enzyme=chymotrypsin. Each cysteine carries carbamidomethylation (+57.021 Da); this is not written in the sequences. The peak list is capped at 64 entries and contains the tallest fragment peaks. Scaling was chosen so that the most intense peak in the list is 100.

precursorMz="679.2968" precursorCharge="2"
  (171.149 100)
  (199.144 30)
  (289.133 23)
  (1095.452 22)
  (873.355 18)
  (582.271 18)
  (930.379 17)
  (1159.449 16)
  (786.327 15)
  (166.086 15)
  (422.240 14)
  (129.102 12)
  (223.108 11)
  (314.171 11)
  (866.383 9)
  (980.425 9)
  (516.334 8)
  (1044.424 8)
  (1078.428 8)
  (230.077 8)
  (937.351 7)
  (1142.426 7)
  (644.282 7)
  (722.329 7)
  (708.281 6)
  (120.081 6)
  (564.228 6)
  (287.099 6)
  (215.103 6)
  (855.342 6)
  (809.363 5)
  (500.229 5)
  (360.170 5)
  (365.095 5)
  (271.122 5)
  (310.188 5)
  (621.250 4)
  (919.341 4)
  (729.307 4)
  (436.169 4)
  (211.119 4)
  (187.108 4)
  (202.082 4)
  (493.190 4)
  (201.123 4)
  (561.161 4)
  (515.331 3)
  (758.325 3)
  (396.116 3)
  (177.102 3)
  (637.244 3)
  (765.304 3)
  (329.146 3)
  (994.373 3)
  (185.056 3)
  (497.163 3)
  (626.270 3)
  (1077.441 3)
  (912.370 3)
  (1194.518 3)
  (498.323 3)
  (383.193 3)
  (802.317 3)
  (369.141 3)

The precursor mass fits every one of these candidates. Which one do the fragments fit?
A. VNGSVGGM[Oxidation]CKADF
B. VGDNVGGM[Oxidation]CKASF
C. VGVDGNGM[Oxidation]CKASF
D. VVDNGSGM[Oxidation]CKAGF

Answer: D, VVDNGSGM[Oxidation]CKAGF. Matched b and y ion counts: 1 for A, 2 for B, 2 for C and 12 for D.

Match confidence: secure, 99%
Marked peaks: imm(F) = 120.081, y(1) = 166.086, a(2) = 171.149, internal-VD-28 = 187.108, b(2) = 199.144, internal-GSG = 202.082, internal-VD = 215.103, y(2) = 223.108, internal-DN = 230.077, internal-DNG = 287.099, internal-CK = 289.133, b(3) = 314.171, internal-VDN = 329.146, internal-CKA = 360.170, internal-GM[Oxidation]C = 365.095, y(4) = 422.240, internal-M[Oxidation]CK = 436.169, internal-GM[Oxidation]CK = 493.190, y(5) = 582.271, y(12)-17^2 = 621.250, y(7)-64 = 722.329, y(6) = 729.307, y(7) = 786.327, y(8)-64 = 809.363, y(8)-18 = 855.342, y(9)-64 = 866.383, y(8) = 873.355, y(9)-18 = 912.370, y(9) = 930.379, y(10)-64 = 980.425, y(10) = 1044.424, y(11)-64 = 1095.452, y(11)-17 = 1142.426, y(11) = 1159.449, y(12)-64 = 1194.518